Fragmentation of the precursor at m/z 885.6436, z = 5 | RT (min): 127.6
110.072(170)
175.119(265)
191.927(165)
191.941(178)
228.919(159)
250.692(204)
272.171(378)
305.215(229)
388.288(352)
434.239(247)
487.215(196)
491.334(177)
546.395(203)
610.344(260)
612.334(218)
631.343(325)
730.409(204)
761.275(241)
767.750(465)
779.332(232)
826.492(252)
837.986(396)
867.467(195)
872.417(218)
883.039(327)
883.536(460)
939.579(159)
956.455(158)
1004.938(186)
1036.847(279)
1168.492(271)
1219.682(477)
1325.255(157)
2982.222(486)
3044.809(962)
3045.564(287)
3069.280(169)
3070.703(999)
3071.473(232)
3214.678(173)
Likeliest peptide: (+304.21)-GSYMEVEDNRS(+79.97)QVET(+79.97)EDLILK(+304.21)PGVVHVIDIDR 90%
Intensity explained: 38% | Bond coverage: 11 of 31 | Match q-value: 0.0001 | Taxon: Mus musculus | Measured neutral mass: 4423.182 Da | Residues whose order the peaks leave open: G1-Y3, M4-E5, V6-E14, T15-L18, P22-V25, I28-D31
Fragment assignments: 110.072 is Imm-H, 175.119 is y1, 305.215 is cleaved tag, 434.239 is y7^2+, 610.344 is y11^2+, 612.334 is b3, 631.343 is y5, 730.409 is y6, 826.492 is y12^2+, 867.467 is y7, 872.417 is b5, 883.039 is y13^2+, 883.536 is y13^2+ M+1, 939.579 is y14^2+, 1004.938 is b14^2+, 1168.492 is b17-H3PO4^2+, 1219.682 is y11

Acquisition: Biological source: Mus musculus. Experimental condition: material: whole brain; time: postnatal day 21; extract: phosphopeptide immunoaffinity enrichment. Proteolytic enzyme: trypsin. The mass spectrometer used was Orbitrap Fusion, with HCD as the fragmentation method.